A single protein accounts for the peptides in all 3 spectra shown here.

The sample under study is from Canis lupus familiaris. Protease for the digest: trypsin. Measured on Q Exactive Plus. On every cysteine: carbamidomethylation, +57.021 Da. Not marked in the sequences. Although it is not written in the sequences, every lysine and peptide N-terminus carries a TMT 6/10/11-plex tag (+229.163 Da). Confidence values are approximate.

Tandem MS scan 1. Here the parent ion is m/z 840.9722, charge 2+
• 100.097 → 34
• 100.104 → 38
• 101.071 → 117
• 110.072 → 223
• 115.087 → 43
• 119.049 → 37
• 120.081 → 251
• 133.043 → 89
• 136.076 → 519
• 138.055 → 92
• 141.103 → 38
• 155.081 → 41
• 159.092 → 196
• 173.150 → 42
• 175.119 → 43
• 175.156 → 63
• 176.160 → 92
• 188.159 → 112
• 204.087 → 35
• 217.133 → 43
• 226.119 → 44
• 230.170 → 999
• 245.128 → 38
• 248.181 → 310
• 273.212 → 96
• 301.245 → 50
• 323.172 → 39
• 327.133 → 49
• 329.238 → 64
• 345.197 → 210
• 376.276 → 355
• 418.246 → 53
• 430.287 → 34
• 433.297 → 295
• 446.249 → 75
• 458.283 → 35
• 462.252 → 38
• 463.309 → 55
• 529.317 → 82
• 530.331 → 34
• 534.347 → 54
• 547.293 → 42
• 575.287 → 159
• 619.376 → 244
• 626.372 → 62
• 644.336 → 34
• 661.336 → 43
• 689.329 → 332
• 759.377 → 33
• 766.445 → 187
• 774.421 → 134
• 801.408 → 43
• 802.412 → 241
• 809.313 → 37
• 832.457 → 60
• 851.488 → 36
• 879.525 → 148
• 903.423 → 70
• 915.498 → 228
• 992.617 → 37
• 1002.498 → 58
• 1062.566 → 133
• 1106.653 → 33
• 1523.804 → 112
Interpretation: DTENILFWGK (confident, 99%)
Ions assigned: 376.276 -> y1+, 433.297 -> y2+, 619.376 -> y3+, 766.445 -> y4+, 879.525 -> y5+, 992.617 -> y6+, 1106.653 -> y7+, 345.197 -> b1+, 446.249 -> b2+, 575.287 -> b3+, 689.329 -> b4+, 802.412 -> b5+, 915.498 -> b6+, 1062.566 -> b7+, 418.246 -> a2+, 547.293 -> a3+, 661.336 -> a4+, 774.421 -> a5+, 832.457 -> precursor-NH3++, 120.081 -> immonium F, 159.092 -> immonium W, 230.170 -> cleaved tag

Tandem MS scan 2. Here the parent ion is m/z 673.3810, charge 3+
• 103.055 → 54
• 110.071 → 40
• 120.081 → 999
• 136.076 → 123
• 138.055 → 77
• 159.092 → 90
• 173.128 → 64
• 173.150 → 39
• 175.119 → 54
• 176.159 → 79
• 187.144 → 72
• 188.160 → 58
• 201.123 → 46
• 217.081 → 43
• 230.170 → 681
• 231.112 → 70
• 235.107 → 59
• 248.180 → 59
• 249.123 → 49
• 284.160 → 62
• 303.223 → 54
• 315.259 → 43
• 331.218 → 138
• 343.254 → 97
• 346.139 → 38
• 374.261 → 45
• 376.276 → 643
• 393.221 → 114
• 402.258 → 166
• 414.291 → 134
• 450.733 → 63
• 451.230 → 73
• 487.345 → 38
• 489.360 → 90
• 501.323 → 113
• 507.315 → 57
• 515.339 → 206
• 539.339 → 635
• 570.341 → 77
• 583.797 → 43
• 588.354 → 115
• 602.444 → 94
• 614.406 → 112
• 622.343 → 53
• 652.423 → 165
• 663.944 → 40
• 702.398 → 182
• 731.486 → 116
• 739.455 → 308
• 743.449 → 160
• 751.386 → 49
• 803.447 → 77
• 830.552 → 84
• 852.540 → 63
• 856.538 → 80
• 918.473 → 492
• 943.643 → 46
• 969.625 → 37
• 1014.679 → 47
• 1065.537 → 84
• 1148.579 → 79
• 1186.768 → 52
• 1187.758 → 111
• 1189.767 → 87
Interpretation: LASSNTDFTLSLYK (confident, 99%)
Ions assigned: 376.276 -> y1+, 539.339 -> y2+, 652.423 -> y3+, 739.455 -> y4+, 852.540 -> y5+, 343.254 -> b1+, 414.291 -> b2+, 501.323 -> b3+, 588.354 -> b4+, 702.398 -> b5+, 803.447 -> b6+, 918.473 -> b7+, 1065.537 -> b8+, 570.341 -> b4-H2O+, 1148.579 -> b9-H2O+, 315.259 -> a1+, 173.128 -> int LS-CO, 201.123 -> int LS, 217.081 -> int TD, 231.112 -> int FT-H2O, 249.123 -> int FT, 120.081 -> immonium F, 136.076 -> immonium Y, 230.170 -> cleaved tag

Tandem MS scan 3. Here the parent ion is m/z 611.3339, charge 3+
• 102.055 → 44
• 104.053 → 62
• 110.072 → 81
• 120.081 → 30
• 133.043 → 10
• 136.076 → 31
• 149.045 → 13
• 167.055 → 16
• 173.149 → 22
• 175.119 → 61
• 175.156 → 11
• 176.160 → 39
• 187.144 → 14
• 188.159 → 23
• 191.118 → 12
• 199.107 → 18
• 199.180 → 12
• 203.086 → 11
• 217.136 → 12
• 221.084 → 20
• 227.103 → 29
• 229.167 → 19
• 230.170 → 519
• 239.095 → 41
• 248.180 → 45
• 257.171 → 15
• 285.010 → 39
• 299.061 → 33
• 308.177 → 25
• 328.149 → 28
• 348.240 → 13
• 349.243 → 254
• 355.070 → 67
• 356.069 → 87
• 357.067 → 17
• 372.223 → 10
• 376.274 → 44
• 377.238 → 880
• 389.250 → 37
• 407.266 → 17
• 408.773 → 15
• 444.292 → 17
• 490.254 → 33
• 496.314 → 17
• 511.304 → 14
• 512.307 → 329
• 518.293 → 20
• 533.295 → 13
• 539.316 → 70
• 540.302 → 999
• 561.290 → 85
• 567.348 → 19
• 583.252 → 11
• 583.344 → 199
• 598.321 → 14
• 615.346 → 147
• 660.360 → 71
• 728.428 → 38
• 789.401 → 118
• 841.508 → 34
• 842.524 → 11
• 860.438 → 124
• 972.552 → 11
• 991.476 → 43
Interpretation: MEAVEAMLLPETLR (confident, 99%)
Ions assigned: 175.119 -> y1+, 389.250 -> y3+, 518.293 -> y4+, 615.346 -> y5+, 308.177 -> y5++, 728.428 -> y6+, 841.508 -> y7+, 972.552 -> y8+, 490.254 -> b2+, 561.290 -> b3+, 660.360 -> b4+, 789.401 -> b5+, 860.438 -> b6+, 991.476 -> b7+, 372.223 -> y3-NH3+, 598.321 -> y5-NH3+, 533.295 -> a3+, 102.055 -> immonium E, 104.053 -> immonium M, 230.170 -> cleaved tag

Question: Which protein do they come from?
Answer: Serpin family A member 3 (SERPINA3, A0A8P0NIS8).

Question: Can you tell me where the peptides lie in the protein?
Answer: LASSNTDFTLSLYK (50-63), MEAVEAMLLPETLR (285-298), DTENILFWGK (408-417).

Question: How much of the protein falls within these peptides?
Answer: 38 of 424 amino acid residues (9%).